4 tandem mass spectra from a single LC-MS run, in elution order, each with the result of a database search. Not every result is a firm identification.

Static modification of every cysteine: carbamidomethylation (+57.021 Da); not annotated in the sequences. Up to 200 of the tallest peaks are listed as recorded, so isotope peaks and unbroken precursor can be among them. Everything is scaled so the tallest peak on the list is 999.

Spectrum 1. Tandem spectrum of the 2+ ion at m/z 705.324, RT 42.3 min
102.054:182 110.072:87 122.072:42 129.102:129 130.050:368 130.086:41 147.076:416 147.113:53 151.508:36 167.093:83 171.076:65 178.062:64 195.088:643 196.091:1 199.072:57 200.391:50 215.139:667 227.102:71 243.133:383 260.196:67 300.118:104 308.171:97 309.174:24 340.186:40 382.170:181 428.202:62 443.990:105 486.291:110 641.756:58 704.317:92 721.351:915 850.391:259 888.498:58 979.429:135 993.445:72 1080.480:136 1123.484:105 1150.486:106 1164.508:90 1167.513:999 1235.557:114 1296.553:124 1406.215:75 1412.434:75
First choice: IESTEEPIEGGVQ plus a sodium ion in place of a proton (+21.982 Da), site not determined (0.90)
Peak annotations: imm. E 102.054; y1-NH3 130.050; y1 147.076; a2 215.139; internal EP 227.102; b2 243.133; internal EPI 340.186; y7 721.351; y8 850.391; y9 979.429; y10 1080.480; y11-NH3 1150.486; b11 1164.508; y11 1167.513; y12 1296.553

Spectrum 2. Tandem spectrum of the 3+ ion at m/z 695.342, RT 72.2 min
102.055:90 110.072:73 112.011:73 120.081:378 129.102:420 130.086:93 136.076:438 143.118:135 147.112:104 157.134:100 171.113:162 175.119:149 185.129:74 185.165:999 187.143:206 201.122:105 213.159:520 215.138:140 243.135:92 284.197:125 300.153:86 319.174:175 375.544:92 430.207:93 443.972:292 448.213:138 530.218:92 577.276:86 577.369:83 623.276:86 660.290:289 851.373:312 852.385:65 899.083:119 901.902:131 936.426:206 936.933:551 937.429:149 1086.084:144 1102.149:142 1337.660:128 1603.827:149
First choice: VIAVEVLDYTLGEPDESGR with a sodium ion in place of a proton (+21.982 Da); the site is not settled (0.40) or something unlisted (0.60)
Peak annotations: imm. E 102.055; imm. Y 136.076; internal AV-CO 143.118; internal IA-CO 157.134; internal AV 171.113; y1 175.119; internal IA 185.129; a2 185.165; internal TL-CO 187.143; b2 213.159; internal TL 215.138; b3 284.197; internal AVE 300.153; y3 319.174; y4-H2O 430.207; y4 448.213; y11 2+ 623.276; y6 660.290; y15 2+ 851.373; y17 2+ 936.426

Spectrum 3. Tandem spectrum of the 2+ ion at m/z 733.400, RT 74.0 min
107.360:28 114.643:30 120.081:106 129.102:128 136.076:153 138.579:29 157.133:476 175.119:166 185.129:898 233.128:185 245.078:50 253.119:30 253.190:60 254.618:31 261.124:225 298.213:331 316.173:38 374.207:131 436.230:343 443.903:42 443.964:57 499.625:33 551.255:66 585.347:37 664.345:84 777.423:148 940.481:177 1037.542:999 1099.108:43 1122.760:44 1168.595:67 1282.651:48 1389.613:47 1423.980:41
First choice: AILMPYIIDFNR (0.99)
Chemical formula: C69H108N16O17S; Bond coverage: 9 of 11; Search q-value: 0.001; Residues the ladder does not order: A1-I2, F10-N11
Peak annotations: imm. F 120.081; imm. Y 136.076; a2 157.133; y1 175.119; b2 185.129; internal PY-CO 233.128; internal PY 261.124; b3 298.213; internal PYI 374.207; y3 436.230; y4 551.255; y5 664.345; y6 777.423; y7 940.481; y8 1037.542; y9 1168.595

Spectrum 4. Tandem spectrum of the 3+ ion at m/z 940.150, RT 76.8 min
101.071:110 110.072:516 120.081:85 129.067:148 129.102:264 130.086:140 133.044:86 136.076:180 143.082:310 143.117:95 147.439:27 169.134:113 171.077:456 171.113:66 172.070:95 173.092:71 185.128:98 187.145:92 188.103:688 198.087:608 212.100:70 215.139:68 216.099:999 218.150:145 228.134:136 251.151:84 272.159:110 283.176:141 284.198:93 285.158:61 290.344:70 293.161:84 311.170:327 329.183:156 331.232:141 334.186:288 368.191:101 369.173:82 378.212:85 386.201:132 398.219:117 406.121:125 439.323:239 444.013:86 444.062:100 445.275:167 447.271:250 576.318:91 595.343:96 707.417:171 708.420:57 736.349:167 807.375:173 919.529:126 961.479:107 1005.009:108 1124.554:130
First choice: NTIGILPVHLFLQTADM[Oxidation]EACMNLAK at M+2 (0.70) or NTIGILPVH[Oxidation]LFLQTADMEACMNLAK at M+2 (0.20)
Too few site-determining ions to place the modification firmly.
Peak annotations for the first candidate: imm. Q 101.071; imm. H 110.072; imm. F 120.081; y1-H2O 129.102; y1-NH3 130.086; imm. C(cam) 133.044; internal IG-CO 143.117; internal IG 171.113; internal TA 173.092; internal LA 185.128; internal TI-CO 187.145; a2 188.103; b2-H2O 198.087; internal TI 215.139; b2 216.099; y2 218.150; internal NL 228.134; internal HL 251.151; internal TIG 272.159; internal IGI 284.198; b3-H2O 311.170; b3 329.183; y3 331.232; internal PVH 334.186; b4-H2O 368.191; b4-NH3 369.173; b4 386.201; internal HLF 398.219; internal CMN 406.121; y4 445.275; internal LPVH 447.271; y5 576.318; b6-NH3 595.343; y6 736.349; y7 807.375

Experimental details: Sample conditions: material: cell pellet. Protein digestion was performed with trypsin. Instrument used: Q Exactive.